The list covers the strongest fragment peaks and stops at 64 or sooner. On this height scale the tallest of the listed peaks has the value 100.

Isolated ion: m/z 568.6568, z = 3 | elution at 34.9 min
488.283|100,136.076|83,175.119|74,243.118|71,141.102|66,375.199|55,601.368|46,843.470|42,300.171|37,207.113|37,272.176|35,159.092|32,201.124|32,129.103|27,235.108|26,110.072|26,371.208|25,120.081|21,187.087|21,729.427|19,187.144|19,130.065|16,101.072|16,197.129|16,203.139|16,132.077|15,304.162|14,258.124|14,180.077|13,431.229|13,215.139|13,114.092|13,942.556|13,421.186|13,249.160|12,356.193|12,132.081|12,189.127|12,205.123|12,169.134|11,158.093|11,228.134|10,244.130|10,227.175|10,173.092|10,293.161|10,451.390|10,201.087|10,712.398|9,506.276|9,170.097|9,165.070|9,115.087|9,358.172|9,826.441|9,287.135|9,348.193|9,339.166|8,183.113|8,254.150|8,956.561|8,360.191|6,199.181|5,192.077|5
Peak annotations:
- y1 +R, 175.12
- y2 +E, 304.16
- y3 +A, 375.20
- y4 +L, 488.28
- y5 +L, 601.37
- y6 +Q, 729.43
- y7 +N, 843.47
- y8 +I, 956.56
- b2 +LW, 300.17
- b3 +A, 371.21
- y1-NH3, 158.09
- y2-NH3, 287.14
- y3-NH3, 358.17
- y6-NH3, 712.40
- y7-NH3, 826.44
- a2, 272.18
- AE-CO internal, 173.09
- LT-CO internal, 187.14
- LT-H2O internal, 197.13
- LL-CO internal, 199.18
- AE internal, 201.09
- AY-CO internal, 207.11
- LT internal, 215.14
- LL internal, 227.18
- IN internal, 228.13
- AY internal, 235.11
- WA internal, 258.12
- AYL internal, 348.19
- INQ internal, 356.19
- WAY internal, 421.19
- Imm-Q, 101.07
- Imm-Y, 136.08
- Imm-W, 159.09
Sequence: LWAYLTINQLLAER
ID confidence: secure
Chemical formula: C80H126N20O21
Theoretical neutral mass: 1702.9406 Da
Error: +4.6 ppm
Intensity explained: 61%
Bond coverage: 10 of 13
Source protein: Inter-alpha-trypsin inhibitor heavy chain 2 (ITIH2, F7DAF6)
Protein positions: 583-596
Protein's organism: Equus caballus
Neutral mass: 1702.949 Da
Order not shown by the fragments: L1-W2, Y4-T6

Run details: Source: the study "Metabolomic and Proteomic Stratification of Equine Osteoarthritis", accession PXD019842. Source organism: Equus caballus. The sample: material: synovial fluid; extract: ProteoMiner depleted. Peptides were produced with trypsin as the protease. Instrument = Q Exactive.